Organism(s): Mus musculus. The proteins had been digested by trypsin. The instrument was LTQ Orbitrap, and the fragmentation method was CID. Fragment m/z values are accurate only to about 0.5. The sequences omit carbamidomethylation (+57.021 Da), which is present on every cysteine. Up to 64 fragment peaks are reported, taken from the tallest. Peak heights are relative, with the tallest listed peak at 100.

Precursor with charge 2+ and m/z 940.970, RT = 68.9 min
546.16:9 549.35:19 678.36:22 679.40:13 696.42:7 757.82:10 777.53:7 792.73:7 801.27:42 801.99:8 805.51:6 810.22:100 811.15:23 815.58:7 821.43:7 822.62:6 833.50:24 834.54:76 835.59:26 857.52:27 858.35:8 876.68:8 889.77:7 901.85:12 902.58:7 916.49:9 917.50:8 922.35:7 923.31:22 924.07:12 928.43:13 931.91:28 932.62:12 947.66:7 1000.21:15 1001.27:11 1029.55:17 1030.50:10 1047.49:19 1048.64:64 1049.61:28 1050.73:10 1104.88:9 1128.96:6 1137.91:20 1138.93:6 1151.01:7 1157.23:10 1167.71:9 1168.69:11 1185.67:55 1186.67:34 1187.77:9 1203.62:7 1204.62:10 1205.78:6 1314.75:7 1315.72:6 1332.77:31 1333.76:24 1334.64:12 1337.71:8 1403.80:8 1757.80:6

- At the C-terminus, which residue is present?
  Arginine [R].

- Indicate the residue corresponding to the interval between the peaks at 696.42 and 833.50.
  Spacing 137.08 -> histidine (H), residue mass 137.06.

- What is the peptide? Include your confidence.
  {"FDSQAFHTIGVEFLNR": 0.99}

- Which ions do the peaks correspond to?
  549.35 = y4 or b5, 678.36 = b6-H2O or y5, 696.42 = b6, 777.53 = y6, 801.27 = y14-H2O++, 805.51 = a7, 810.22 = y14++, 815.58 = b7-H2O, 833.50 = b7, 834.54 = y7, 835.59 = y7 isotope, 916.49 = b8-H2O, 931.91 = precursor-H2O++, 947.66 = y8, 1029.55 = b9-H2O, 1047.49 = b9, 1048.64 = y9, 1049.61 = y9 isotope, 1167.71 = y10-H2O, 1168.69 = y10-NH3, 1185.67 = y10, 1186.67 = y10 isotope, 1203.62 = b11, 1332.77 = y11, 1333.76 = y11 isotope, 1403.80 = y12

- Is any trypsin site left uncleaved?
  No site was missed.

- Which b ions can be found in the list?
  b6, b7, b9 and b11.

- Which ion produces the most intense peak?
  m/z 810.22 is labelled y14++, which refers to the last 14 residues (SQAFHTIGVEFLNR), charge 2+.

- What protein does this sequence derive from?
  Ras-related protein Rab-9B (Rab9b, Q8BHH2), residues 32 to 47.